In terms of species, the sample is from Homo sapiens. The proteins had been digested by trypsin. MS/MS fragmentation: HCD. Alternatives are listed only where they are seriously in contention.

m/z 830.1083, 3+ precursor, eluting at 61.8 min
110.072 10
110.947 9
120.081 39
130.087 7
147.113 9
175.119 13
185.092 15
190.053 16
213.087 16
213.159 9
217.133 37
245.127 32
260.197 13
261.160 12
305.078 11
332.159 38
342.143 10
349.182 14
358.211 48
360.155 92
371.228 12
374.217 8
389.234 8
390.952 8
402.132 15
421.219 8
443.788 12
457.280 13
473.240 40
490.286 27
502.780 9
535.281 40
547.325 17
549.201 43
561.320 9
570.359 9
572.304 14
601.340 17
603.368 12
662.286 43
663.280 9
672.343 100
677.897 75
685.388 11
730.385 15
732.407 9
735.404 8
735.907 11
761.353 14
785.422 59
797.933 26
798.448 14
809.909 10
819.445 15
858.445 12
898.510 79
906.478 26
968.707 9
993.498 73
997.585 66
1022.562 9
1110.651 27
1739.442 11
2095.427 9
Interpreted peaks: y1 (147.11); y2 (260.20); y3 (389.23); y4 (490.29); y5 (603.37); y6 (732.41); y7 (819.45); y8 (906.48); y9 (993.50); b2 (213.09); b3 (360.16); b4 (473.24); b5 (572.30); b6 (685.39); b9 (1022.56); b10^2 (561.32); y1-17 (130.09); y3-18 (371.23); b3-18 (342.14); b9-18^2 (502.78); a2 (185.09); a3 (332.16); internal PFL (358.21); internal PFLV (457.28); H immonium (110.07); F immonium (120.08)
Potential peptides:
- DPFLVLLHSVSSSLSSSELTELK [0.99]
PTMs: none
Elemental formula: C111H182N26O38
Precursor mass error: -3.1 ppm
Explained intensity: 39%
Bond coverage: 16 of 22
Species: Homo sapiens
Observed mass: 2487.303 Da
Order taken from the database: D1-P2, L7-S9, S11-L14